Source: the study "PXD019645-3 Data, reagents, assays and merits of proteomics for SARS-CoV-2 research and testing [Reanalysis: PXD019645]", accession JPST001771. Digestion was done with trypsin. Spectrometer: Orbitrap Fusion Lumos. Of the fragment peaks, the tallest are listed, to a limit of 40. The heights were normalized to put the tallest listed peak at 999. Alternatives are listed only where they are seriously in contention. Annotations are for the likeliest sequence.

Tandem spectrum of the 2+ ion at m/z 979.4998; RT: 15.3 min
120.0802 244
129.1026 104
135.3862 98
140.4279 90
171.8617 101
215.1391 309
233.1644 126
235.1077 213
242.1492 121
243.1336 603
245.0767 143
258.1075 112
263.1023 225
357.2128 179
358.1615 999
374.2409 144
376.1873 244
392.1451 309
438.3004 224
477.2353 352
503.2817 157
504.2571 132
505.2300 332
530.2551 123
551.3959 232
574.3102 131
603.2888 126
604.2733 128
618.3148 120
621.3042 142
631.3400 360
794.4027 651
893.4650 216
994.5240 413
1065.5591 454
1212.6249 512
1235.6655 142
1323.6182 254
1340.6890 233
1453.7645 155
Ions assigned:
374.2409: y3 +QVK
503.2817: y4 +E
574.3102: y5 +A
631.3400: y6 +G
794.4027: y7 +Y
893.4650: y8 +V
994.5240: y9 +T
1065.5591: y10 +A
1212.6249: y11 +F
1340.6890: y12 +Q
1453.7645: y13 +I
243.1336: b2 +IE
358.1615: b3 +D
505.2300: b4 +F
618.3148: b5 +I
129.1026: y1-H2O
357.2128: y3-NH3
215.1391: a2
477.2353: a4
235.1077: internal DF-CO
242.1492: internal IQ
245.0767: internal ED
258.1075: internal EQ
263.1023: internal DF
376.1873: internal DFI
392.1451: internal EDF
120.0802: imm F
Ranked matches:
  IEDFIQFATVYGAEQVK | confident
Chemical formula: C91H136N20O28
Precursor error: +0.9 ppm
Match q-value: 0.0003